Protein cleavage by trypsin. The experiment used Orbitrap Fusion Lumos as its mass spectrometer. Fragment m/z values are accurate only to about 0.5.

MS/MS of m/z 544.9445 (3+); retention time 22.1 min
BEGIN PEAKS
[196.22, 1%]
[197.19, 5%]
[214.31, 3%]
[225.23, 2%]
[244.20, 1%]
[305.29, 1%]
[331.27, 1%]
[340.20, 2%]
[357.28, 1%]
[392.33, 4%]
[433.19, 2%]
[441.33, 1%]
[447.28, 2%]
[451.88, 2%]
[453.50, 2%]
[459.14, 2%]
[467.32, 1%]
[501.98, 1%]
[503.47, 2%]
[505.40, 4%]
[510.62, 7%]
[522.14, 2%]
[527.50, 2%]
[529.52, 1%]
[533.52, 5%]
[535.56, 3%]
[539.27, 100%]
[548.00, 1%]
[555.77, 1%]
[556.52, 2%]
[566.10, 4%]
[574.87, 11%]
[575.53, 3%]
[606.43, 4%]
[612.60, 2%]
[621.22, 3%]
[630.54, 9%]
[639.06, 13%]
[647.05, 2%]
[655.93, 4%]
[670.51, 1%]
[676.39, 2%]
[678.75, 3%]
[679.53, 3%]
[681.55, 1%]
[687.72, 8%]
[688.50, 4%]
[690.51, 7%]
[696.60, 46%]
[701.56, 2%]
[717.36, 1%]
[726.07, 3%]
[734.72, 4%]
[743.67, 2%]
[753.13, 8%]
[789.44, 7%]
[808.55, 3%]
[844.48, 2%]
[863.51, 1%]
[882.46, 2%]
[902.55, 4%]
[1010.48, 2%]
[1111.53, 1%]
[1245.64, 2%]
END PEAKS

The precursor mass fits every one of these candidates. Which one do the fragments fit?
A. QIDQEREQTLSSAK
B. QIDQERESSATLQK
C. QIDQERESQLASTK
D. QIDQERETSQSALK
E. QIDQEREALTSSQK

QIDQEREQTLSSAK, candidate A. Looking at matched b and y ions, we get 15 for A, 12 for B, 10 for C, 11 for D and 11 for E.

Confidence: high, 99%
Peak labels:
214.31  a2
340.20  b3-NH3
392.33  y4
505.40  y5
510.62  y9^2+
539.27  parent-H2O^3+
574.87  y10^2+
606.43  y6
612.60  b10-H2O^2+
639.06  y11^2+
655.93  b11-H2O^2+
687.72  y12-H2O^2+
696.60  y12^2+
753.13  y13^2+